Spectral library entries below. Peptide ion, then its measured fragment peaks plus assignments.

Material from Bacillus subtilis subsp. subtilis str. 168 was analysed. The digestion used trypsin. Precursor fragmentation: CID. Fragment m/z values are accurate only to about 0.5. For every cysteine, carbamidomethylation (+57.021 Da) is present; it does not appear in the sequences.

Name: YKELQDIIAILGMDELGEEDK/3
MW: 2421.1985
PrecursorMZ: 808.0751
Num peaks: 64
373.22 10 y3-H2O
391.23 10 y3
502.40 19 b8 2+
520.37 25 y4
537.99 12 b9 2+
577.35 100 y5
580.55 17
585.40 17 b10-H2O 2+
594.33 46 b10 2+
594.95 22
609.04 15
622.90 24
650.85 34 b11 2+
665.79 13
679.68 26 b12 2+
690.42 35 y6
744.91 24 b13 2+
746.33 17
774.67 17
780.55 13
848.80 9
853.48 12
858.47 23
861.01 16
867.00 35 b15 2+
867.65 37
873.38 9
887.03 17
890.74 20
895.72 27
908.67 9
910.13 19
911.82 18
914.91 13
923.77 46 b16 2+
934.48 43 y8
943.46 19
952.27 45 b17 2+
959.91 17
960.86 10
971.54 12
972.63 18
980.85 11
1001.23 9
1003.72 17 b8
1009.47 10
1012.09 21
1016.91 30 b18 2+
1024.59 13
1027.18 18
1041.36 12
1065.50 40 y9
1066.47 11 y9 13C
1074.58 27 b9
1081.35 28 b19 2+
1104.55 18
1122.51 100 y10
1123.58 29 y10 13C
1138.84 31 b20 2+
1142.54 11
1151.59 17
1187.87 15 b10
1235.81 12
1236.84 16
Estimated probability: 99%